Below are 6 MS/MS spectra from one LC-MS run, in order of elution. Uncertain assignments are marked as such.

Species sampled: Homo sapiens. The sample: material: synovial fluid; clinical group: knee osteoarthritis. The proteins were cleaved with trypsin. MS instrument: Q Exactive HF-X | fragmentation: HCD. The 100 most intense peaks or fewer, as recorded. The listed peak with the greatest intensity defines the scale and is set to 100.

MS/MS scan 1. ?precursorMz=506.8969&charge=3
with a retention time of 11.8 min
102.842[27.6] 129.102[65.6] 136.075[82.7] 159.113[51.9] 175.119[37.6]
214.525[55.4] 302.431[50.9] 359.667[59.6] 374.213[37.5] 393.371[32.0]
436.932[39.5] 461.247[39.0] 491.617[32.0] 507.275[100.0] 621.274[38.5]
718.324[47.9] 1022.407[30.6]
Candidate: AHQDVSYPC(cam)SGAAR (0.90)
Elemental formula: C62H95N21O22S
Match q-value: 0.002
Protein: Collagen alpha-2(XI) chain (COL11A2, P13942)
Measured neutral mass: 1517.669 Da
Marked peaks:
136.075 Y immonium
175.119 y1
359.667 y7^2
374.213 y4
461.247 y5
621.274 y6
718.324 y7

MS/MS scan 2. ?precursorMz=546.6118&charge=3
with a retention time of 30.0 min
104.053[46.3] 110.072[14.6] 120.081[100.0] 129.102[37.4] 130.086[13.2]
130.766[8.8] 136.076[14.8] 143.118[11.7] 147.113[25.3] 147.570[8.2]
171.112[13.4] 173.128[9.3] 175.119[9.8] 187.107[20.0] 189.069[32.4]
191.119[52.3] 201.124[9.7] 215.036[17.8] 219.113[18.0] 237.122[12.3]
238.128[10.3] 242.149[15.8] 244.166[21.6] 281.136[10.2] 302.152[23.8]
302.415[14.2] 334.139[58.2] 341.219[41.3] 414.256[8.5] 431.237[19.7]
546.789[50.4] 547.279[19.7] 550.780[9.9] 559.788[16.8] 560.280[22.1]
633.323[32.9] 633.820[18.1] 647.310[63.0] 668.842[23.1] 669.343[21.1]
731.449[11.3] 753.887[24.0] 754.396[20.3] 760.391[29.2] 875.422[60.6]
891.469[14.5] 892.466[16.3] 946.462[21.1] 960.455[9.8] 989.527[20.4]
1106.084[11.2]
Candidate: MGLAFESTK(cam)STSPPK (0.70) / none of these (0.30)
Measured neutral mass: 1636.814 Da
Marked peaks:
104.053 M immonium
120.081 F immonium
129.102 y1-H2O
130.086 y1-NH3
147.113 y1
171.112 y3^2
189.069 b2
191.119 int AF-CO
219.113 int AF
242.149 int GLA
244.166 y2
302.152 b3
341.219 y3
550.780 y10-H2O^2
559.788 y10^2
633.323 y11^2
633.820 y11^2 13C
668.842 y12^2
669.343 y12^2 13C
753.887 y14^2
754.396 y14^2 13C
989.527 y9

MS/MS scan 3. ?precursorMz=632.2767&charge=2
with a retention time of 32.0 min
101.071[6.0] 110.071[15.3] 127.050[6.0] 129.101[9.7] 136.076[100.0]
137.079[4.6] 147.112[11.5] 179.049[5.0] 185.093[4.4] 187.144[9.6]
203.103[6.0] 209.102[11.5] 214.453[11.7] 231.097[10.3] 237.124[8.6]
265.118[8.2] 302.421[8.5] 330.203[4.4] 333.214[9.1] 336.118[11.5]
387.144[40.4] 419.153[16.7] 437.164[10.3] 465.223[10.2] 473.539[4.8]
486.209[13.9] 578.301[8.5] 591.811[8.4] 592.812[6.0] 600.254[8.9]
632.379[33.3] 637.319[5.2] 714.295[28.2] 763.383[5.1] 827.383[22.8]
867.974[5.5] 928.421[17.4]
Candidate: GDYTLNNVHAC(cam) (0.99)
Elemental formula: C52H78N16O19S
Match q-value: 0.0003
Protein: Complement component C8 beta chain (C8B, P07358)
Measured neutral mass: 1262.539 Da
Marked peaks:
110.071 H immonium
136.076 Y immonium
137.079 Y immonium 13C
179.049 y1
209.102 int HA
237.124 int YT-CO
265.118 int YT
336.118 b3
387.144 y3
419.153 b4-H2O
437.164 b4
486.209 y4
600.254 y5
714.295 y6
827.383 y7
928.421 y8

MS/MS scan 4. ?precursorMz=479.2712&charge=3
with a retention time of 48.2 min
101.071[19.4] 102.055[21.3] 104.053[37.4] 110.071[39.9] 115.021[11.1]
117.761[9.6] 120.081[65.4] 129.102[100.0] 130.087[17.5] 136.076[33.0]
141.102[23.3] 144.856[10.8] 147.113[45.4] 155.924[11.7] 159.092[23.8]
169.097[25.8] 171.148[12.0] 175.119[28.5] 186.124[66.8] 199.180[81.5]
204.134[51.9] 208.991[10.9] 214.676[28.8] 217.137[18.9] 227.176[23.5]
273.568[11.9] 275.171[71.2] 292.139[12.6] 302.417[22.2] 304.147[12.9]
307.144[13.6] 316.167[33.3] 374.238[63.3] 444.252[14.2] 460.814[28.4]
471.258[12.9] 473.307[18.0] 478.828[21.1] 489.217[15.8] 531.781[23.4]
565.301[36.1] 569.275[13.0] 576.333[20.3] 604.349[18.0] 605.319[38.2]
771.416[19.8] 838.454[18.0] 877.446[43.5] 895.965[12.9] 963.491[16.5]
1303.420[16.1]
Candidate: LLFK(cam)GSEMVVAGK (0.70) / none of these (0.30)
Measured neutral mass: 1434.792 Da
Marked peaks:
102.055 E immonium
104.053 M immonium
120.081 F immonium
129.102 y1-H2O
130.087 y1-NH3
147.113 y1
186.124 y2-H2O
199.180 a2
204.134 y2
227.176 b2
275.171 y3
374.238 b3
473.307 y5
531.781 b9^2
604.349 y6
605.319 y11^2
877.446 y9
963.491 b8

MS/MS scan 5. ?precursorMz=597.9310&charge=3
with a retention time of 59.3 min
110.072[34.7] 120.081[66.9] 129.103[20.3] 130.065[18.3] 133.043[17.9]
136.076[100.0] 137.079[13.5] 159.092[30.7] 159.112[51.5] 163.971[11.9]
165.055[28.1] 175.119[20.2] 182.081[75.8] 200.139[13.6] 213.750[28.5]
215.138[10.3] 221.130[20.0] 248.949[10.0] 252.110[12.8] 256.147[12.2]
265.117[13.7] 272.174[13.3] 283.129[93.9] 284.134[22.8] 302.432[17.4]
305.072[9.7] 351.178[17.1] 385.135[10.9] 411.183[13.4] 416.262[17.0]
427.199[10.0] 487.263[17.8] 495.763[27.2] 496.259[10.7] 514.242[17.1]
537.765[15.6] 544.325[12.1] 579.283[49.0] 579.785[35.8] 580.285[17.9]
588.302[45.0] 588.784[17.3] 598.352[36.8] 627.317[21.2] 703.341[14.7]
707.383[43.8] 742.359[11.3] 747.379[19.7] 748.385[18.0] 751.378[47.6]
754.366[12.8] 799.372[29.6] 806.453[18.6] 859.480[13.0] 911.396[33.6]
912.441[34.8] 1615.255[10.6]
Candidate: PDGDVGGPWC(cam)YTTNPR (0.90)
Elemental formula: C77H110N22O26S
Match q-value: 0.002
Protein: Plasminogen (PLG, P00747)
Measured neutral mass: 1790.771 Da
Marked peaks:
133.043 C(cam) immonium
136.076 Y immonium
137.079 Y immonium 13C
159.092 W immonium
175.119 y1
272.174 y2
385.135 b4
487.263 y4
588.302 y5
751.378 y6
911.396 y7

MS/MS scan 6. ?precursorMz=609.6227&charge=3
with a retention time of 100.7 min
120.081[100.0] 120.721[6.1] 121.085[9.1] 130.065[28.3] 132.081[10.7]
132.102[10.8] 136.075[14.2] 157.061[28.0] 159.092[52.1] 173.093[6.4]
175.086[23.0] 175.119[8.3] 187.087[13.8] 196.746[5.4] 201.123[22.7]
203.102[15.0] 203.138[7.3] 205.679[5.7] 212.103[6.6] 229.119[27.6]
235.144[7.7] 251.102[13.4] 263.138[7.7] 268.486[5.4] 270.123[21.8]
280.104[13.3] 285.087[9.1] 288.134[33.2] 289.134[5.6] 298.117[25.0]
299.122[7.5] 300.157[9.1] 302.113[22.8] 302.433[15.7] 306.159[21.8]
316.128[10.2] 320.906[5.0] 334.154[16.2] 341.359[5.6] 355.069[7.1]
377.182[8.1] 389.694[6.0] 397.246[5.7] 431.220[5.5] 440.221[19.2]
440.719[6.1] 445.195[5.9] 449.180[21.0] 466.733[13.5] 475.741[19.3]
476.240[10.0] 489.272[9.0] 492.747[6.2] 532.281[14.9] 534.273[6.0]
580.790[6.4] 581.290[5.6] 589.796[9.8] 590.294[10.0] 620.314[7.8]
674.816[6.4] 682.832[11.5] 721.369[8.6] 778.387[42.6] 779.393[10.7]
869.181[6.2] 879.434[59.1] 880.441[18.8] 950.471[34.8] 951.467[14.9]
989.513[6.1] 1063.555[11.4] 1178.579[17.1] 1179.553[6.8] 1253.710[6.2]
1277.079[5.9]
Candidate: EWFWDLATGTMK(cam)ER (0.65) / EWFWDLATGTMKE(cam)R (0.05) / none of these (0.30)
The site of the modification is ambiguous.
Measured neutral mass: 1825.846 Da
Marked peaks for the leading candidate:
120.081 F immonium
121.085 F immonium 13C
159.092 W immonium
173.093 int AT
175.119 y1
201.123 int DL-CO
229.119 int DL
288.134 a2
298.117 b2-H2O
299.122 b2-H2O 13C
300.157 int DLA
302.113 int WD
306.159 int WF-CO
316.128 b2
334.154 int WF
389.694 y6^2
431.220 y7-H2O^2
440.221 y7^2
440.719 y7^2 13C
449.180 int FWD
466.733 y8-H2O^2
475.741 y8^2
476.240 y8^2 13C
489.272 y3
532.281 y9^2
580.790 y10-H2O^2
581.290 y10-H2O^2 13C
589.796 y10^2
590.294 y10^2 13C
620.314 y4
682.832 y11^2
721.369 y5
778.387 y6
779.393 y6 13C
879.434 y7
880.441 y7 13C
950.471 y8
951.467 y8 13C
1063.555 y9
1178.579 y10